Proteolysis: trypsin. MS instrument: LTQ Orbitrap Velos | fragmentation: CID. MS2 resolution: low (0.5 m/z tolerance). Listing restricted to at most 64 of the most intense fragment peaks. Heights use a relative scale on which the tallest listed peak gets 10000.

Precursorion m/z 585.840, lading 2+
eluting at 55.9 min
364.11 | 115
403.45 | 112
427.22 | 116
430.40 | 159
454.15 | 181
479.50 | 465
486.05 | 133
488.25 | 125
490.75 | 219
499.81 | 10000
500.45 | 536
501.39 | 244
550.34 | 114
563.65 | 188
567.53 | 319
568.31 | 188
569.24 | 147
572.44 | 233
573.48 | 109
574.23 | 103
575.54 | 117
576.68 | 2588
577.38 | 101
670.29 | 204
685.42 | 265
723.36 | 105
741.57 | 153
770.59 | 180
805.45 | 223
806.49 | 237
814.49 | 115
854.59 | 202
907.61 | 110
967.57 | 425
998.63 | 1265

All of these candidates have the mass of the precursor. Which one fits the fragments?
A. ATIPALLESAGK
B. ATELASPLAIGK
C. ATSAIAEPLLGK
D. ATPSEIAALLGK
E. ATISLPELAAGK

D, namely ATPSEIAALLGK. b and y ions matched: 7 for A, 10 for B, 8 for C, 13 for D and 6 for E.

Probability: 99%
Matched peaks: 499.81 -> y10 2+, 576.68 -> prec-H2O 2+, 998.63 -> y10, 967.57 -> b10, 685.42 -> y7, 572.44 -> y6, 670.29 -> b7, 854.59 -> b9, 573.48 -> y6 isotope